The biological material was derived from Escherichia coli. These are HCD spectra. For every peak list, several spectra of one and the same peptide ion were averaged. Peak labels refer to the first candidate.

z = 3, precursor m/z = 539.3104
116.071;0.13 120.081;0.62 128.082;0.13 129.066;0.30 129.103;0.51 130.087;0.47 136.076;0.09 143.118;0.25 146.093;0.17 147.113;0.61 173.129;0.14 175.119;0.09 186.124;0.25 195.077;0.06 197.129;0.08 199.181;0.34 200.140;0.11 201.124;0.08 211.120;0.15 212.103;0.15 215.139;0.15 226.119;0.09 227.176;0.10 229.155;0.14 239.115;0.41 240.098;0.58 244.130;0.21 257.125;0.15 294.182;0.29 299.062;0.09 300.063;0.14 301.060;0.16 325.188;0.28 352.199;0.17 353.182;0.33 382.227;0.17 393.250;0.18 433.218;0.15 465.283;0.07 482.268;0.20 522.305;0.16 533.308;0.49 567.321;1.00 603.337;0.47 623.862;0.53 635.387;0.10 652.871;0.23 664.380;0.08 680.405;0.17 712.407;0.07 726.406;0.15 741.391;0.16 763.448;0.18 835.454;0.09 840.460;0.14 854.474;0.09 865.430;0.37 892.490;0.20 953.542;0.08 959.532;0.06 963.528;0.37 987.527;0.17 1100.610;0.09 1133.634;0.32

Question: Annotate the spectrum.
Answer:
mz,ion
120.081,imm(F)
129.103,y1-H2O
130.087,y1-NH3
147.113,y1
197.129,y3²⁺
199.181,int II-CO
227.176,int II
239.115,b2-H2O
240.098,b2-NH3
257.125,b2
294.182,y2
352.199,b3-H2O
353.182,b3-NH3
382.227,y6²⁺
393.250,y3
465.283,b4-H2O
482.268,y8²⁺
522.305,b5-H2O
533.308,parent-H2O³⁺
567.321,y10²⁺
603.337,b11-H2O²⁺
623.862,y11²⁺
635.387,b6-H2O
652.871,b12-H2O²⁺
664.380,y5
680.405,y12²⁺
726.406,b13-H2O²⁺
763.448,y6
892.490,y7
963.528,y8
1133.634,y10

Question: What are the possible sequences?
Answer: QQIIGLAEVRDVFK, 0.99

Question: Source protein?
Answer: Translation initiation factor IF-2 (infB, P0A705), residues 792 to 805.

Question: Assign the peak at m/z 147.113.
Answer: That peak, m/z 147.113, is y1: the last residue (K), charge 1+.

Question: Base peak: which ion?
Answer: m/z 567.321, ion y10²⁺, the last 10 residues (GLAEVRDVFK), charge 2+.